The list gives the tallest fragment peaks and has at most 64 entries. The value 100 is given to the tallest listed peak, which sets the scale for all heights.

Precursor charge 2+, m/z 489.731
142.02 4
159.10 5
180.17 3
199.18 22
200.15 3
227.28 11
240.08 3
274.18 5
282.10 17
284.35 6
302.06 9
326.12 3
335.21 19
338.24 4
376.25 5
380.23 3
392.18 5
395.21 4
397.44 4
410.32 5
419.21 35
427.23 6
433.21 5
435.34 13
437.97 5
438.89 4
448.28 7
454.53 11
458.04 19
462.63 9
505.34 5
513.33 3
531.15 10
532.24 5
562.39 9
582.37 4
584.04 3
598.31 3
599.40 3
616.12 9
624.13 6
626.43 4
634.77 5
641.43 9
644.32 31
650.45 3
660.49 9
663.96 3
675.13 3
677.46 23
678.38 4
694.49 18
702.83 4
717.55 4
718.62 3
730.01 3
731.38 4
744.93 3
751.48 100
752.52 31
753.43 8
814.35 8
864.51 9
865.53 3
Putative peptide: [Formyl]-LC[Carbamidomethyl]DNLSTK
Certainty: 90%
PTMs: formylation on the N-terminus and carbamidomethylation on C2
Theoretical neutral mass: 977.4488 Da
Bond coverage: 6 of 7
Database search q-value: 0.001
Measured neutral mass: 977.447 Da
Residues the ladder does not order: T7-K8
Peak labels: {"335.21": "y3", "448.28": "y4", "562.39": "y5", "282.10": "y5++", "677.46": "y6", "419.21": "y7++", "142.02": "b1", "302.06": "b2", "531.15": "b4", "644.32": "b5", "731.38": "b6", "513.33": "b4-H2O", "626.43": "b5-H2O", "814.35": "b7-H2O", "274.18": "a2", "532.24": "b4 iso1", "678.38": "y6 iso1"}

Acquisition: Taxon: Homo sapiens. Experimental condition: material: blood plasma, immunodepleted of 14 abundant proteins. Proteins were subjected to digestion with trypsin. Mass spectrometer LTQ Orbitrap Elite, fragmentation CID. Fragment masses are of low resolution, good to about 0.5 m/z.